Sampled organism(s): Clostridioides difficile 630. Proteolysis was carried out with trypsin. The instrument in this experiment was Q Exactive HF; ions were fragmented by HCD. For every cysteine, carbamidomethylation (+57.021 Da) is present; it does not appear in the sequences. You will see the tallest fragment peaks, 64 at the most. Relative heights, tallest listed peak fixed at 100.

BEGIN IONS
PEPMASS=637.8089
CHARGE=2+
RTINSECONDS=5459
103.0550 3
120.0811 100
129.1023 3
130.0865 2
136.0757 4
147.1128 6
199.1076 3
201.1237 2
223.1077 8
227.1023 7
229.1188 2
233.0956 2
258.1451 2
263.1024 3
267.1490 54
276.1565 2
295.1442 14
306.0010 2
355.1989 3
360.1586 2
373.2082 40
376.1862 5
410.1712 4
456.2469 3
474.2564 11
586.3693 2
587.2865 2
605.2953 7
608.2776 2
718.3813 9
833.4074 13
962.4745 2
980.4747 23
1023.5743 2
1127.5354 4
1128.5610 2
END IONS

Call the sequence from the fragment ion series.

Precursor neutral mass is 1273.603 Da (m/z 637.8089, charge state 2+).

y ladder from the C-terminus, baseline water + proton = 19.018:
y1 147.1128: +128.0950 = K
y2 276.1565: +129.0437 = E
y3 373.2082: +97.0517 = P
y4 474.2564: +101.0482 = T
y5 605.2953: +131.0389 = M
y6 718.3813: +113.0860 = L/I
y7 833.4074: +115.0261 = D
y8 980.4747: +147.0673 = F
y9 1127.5354: +147.0607 = F
Last y ion to MH+: 147.08 = F

Matched peptide: FFFDIMTPEK. Calculated mass: 1273.605 Da. The masses do not tell L from I, so that choice is not read from the ladders.

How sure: very high
Ion assignments: 120.0811 (immonium F) | 129.1023 (y1-H2O) | 130.0865 (y1-NH3) | 147.1128 (y1) | 199.1076 (int(TP)) | 201.1237 (int(DI-CO)) | 227.1023 (int(PE)) | 229.1188 (int(DI)) | 233.0956 (int(MT)) | 258.1451 (y2-H2O) | 263.1024 (int(FD)) | 267.1490 (a2) | 276.1565 (y2) | 295.1442 (b2) | 355.1989 (y3-H2O) | 360.1586 (int(DIM)) | 373.2082 (y3) | 376.1862 (int(FDI)) | 410.1712 (int(FFD)) | 456.2469 (y4-H2O) | 474.2564 (y4) | 587.2865 (y5-H2O) | 605.2953 (y5) | 718.3813 (y6) | 833.4074 (y7) | 980.4747 (y8) | 1127.5354 (y9)